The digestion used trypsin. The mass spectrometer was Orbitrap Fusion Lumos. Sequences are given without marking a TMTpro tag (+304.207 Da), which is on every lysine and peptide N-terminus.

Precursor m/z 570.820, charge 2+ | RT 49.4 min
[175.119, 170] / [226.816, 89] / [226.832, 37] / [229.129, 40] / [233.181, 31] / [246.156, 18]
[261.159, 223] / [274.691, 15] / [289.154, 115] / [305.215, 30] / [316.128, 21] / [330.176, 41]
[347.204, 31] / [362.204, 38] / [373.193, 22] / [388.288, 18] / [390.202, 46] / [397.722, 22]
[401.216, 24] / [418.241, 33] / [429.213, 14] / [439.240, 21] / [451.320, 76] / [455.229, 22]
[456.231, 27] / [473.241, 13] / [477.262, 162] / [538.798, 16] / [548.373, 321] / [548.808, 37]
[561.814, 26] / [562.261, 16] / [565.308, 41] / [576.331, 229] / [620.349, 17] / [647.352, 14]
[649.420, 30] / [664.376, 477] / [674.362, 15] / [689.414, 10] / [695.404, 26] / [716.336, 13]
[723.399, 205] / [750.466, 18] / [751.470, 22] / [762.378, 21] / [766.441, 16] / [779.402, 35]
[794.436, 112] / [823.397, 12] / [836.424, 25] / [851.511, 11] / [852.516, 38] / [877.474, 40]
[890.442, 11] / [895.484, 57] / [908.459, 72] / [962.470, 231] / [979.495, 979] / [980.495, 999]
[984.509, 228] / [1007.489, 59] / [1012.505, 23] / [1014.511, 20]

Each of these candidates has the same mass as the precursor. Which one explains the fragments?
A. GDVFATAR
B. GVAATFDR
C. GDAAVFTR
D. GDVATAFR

Choose A, GDVFATAR. Series b and y, matched ions: 13 for A, 4 for B, 5 for C and 7 for D.

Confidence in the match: 99%
Fragment matches:
y1: 175.12
y2-NH3: 229.13
y2: 246.16
cleaved tag: 305.22
y3-NH3: 330.18
y3: 347.20
y7(2+): 390.20
y4-NH3: 401.22
y4: 418.24
b2: 477.26
p-H2O(2+): 561.81
y5: 565.31
b3: 576.33
y6-NH3: 647.35
y6: 664.38
a4: 695.40
b4: 723.40
y7-NH3: 762.38
a5: 766.44
y7: 779.40
b5: 794.44
b6-H2O: 877.47
b6: 895.48